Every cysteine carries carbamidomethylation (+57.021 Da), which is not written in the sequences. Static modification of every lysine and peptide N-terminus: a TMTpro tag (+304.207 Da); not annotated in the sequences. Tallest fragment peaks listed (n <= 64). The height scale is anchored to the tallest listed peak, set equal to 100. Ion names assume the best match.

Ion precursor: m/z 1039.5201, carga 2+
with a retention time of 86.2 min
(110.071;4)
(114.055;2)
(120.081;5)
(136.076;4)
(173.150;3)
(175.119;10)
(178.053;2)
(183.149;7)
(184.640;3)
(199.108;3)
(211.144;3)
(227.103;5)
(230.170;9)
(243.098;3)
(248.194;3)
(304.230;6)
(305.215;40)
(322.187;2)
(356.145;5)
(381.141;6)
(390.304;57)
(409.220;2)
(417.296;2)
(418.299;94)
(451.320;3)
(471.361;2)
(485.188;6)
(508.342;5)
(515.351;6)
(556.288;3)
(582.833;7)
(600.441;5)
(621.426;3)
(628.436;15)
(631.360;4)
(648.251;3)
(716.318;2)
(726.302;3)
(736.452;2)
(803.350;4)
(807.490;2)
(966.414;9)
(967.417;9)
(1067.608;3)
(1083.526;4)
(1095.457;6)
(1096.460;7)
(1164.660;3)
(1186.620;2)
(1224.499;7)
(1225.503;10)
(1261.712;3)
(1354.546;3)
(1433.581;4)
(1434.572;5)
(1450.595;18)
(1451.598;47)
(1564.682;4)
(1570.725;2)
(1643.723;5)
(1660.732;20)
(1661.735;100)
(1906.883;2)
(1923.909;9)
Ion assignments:
immonium F	120.081
immonium Y	136.076
y1	175.119
PI-CO internal	183.149
PE-CO internal	199.108
PI internal	211.144
PE internal	227.103
intact tag	305.215
y2	322.187
PEE internal	356.145
a1	390.304
y3	409.220
b1	418.299
PEEE internal	485.188
b2	515.351
y4	556.288
a3	600.441
b3	628.436
PEEEY internal	648.251
y5	716.318
y6	803.350
y7	966.414
y7 isotope	967.417
y8	1095.457
y8 isotope	1096.460
y9	1224.499
y11-NH3	1433.581
y11-NH3 isotope	1434.572
y11	1450.595
y13	1660.732
ID: IPIPEEEYSCFSFR (prob. 99%)
Modifications: only the fixed ones; Formula: C89[13C]7H141N19[15N]2O28S; Calculated mass: 2077.0151 Da; Error: +5.1 ppm; Intensity explained: 57%; Cleavages seen: 12 of 13; Source protein: Natural resistance-associated macrophage protein 2 (Slc11a2, P49282); Taxon: Mus musculus

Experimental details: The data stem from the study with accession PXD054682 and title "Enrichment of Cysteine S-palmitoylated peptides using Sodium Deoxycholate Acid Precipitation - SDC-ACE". Species in the dataset: Acyrthosiphon pisum and Mus musculus. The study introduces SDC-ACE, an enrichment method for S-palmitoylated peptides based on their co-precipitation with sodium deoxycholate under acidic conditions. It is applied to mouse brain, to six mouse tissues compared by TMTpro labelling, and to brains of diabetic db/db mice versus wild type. Recorded for this sample: material: tissue membrane protein fraction (pooled TMT mix of six tissues); tmt channels: kidney, heart, brain, liver, brown adipose tissue, white adipose tissue (2 replicates each), tissue mixture; extract: SDC-ACE enriched de-palmitoylated peptides; method: TMTpro labelling, high pH RP fractionation, Orbitrap Exploris 480, HCD; fraction: high pH fraction 04. Protease for the digest: trypsin. These are HCD spectra.